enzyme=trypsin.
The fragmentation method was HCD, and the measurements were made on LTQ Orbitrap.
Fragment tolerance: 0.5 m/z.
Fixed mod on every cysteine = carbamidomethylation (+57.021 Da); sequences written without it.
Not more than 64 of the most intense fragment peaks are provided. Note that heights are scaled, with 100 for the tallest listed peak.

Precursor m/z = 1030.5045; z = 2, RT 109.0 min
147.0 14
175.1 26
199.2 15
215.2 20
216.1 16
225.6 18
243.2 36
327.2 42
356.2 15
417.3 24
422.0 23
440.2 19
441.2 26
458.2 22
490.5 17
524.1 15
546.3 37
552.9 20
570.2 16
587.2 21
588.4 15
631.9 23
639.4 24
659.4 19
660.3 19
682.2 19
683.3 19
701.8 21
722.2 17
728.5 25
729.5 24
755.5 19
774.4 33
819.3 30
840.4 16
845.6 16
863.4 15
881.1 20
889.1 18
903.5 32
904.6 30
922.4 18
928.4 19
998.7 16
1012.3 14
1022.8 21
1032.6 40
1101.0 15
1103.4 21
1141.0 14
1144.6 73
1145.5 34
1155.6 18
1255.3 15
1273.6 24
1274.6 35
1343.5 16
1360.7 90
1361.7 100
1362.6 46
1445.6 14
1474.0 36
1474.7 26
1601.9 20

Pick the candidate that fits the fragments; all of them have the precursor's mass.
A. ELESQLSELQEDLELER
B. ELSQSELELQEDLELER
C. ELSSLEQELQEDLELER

A, that is, ELESQLSELQEDLELER. Matches among the b and y ions: 13 for A, 10 for B and 10 for C.

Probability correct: 0.99
What each peak is:
y1: 175.1
y3: 417.3
y4: 546.3
y5: 659.4
y6: 774.4
y7: 903.5
y9: 1144.6
y10: 1273.6
y11: 1360.7
y12: 1474.0
y13: 1601.9
b2: 243.2
b5: 587.2
b4-H2O: 441.2
b6-NH3: 683.3
a2: 215.2
y9 M+1: 1145.5